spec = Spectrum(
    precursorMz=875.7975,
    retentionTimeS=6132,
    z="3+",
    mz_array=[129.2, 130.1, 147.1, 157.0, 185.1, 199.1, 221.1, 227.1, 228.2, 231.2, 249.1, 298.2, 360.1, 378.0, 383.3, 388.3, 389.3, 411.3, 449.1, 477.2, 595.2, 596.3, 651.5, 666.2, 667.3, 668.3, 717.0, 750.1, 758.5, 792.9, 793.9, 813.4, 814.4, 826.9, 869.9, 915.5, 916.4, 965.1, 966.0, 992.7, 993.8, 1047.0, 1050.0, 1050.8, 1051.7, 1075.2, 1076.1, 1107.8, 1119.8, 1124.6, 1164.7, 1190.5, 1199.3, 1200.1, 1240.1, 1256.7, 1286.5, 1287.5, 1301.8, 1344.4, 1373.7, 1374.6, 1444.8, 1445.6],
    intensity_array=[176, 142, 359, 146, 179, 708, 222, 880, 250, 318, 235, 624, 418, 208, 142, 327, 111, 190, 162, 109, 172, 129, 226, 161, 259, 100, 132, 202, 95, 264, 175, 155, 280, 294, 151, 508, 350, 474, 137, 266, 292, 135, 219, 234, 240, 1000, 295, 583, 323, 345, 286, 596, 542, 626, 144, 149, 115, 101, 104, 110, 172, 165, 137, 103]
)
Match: FTEVGYVGKEVDSIIRDLTDAAVK, 99%
Mods: none | Molecular formula: C117H189N29O39 | Precursor error: +0.4 ppm | Share of listed intensity explained: 39% | Backbone bonds with an ion: 12 of 23 | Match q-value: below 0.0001 | Neutral mass: 2624.371 Da | Order taken from the database: G8-E10, V11-D12, S13-D20
Fragment assignments: y_1-H2O = 129.2 | y_1 = 147.1 | a_2 = 221.1 | b_2-H2O = 231.2 | b_2 = 249.1 | b_3-H2O = 360.1 | b_3 = 378.0 | y_4 = 388.3 | y_4 13C = 389.3 | b_4 = 477.2 | y_12^2 = 651.5 | y_14^2 = 758.5 | y_23^3 = 826.9 | precursor-H2O^3 = 869.9 | y_17^2 = 915.5 | y_18^2 = 965.1 | y_19^2 = 1047.0 | y_20^2 = 1075.2 | b_20^2 = 1119.8 | y_21^2 = 1124.6 | b_22^2 = 1190.5 | b_23^2 or y_23^2 = 1240.1 | y_12 = 1301.8

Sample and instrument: Peptides were produced with trypsin as the protease. Instrument and fragmentation method: Orbitrap Fusion, HCD. MS2 resolution: low (0.5 m/z tolerance).